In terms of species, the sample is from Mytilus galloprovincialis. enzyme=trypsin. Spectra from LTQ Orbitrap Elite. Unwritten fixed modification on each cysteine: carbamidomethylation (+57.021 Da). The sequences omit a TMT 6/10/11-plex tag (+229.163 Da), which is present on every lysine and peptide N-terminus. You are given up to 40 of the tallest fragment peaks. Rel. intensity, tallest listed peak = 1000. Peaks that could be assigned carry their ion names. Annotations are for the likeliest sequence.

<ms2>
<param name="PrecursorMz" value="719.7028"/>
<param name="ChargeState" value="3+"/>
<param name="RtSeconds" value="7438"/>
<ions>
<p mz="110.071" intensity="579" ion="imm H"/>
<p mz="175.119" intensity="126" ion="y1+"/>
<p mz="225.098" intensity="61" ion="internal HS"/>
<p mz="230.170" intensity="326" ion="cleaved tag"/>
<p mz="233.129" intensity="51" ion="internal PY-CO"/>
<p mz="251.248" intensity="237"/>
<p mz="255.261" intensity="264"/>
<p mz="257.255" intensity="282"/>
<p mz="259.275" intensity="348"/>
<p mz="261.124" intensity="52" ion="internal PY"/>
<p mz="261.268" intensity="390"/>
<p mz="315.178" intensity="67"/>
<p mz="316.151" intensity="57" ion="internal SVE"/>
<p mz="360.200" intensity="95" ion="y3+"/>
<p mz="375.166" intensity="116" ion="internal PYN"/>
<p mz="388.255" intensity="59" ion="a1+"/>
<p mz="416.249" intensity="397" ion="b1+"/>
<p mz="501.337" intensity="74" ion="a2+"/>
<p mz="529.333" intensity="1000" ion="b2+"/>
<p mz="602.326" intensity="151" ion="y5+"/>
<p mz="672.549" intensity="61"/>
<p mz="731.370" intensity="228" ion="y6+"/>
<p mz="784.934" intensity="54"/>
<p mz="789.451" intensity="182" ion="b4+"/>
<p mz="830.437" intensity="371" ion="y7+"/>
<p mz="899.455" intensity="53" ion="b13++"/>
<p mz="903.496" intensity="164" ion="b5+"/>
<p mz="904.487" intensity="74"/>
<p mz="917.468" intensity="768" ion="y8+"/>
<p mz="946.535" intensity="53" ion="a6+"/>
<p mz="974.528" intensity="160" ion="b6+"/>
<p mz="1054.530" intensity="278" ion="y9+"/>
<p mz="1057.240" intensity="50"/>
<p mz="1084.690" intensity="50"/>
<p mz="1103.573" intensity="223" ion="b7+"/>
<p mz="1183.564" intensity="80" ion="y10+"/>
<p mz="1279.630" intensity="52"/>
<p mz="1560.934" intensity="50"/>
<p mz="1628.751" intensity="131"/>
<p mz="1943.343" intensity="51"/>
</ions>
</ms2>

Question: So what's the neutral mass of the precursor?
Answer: Using (m/z − 1.00728) × 3, the mass is 2156.087 Da.

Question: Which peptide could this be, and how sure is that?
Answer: WIPYNAEHSVEIENAR
Confidence: 0.99

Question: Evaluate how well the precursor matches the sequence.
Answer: A theoretical m/z of 719.7024 puts the error at +0.6 ppm.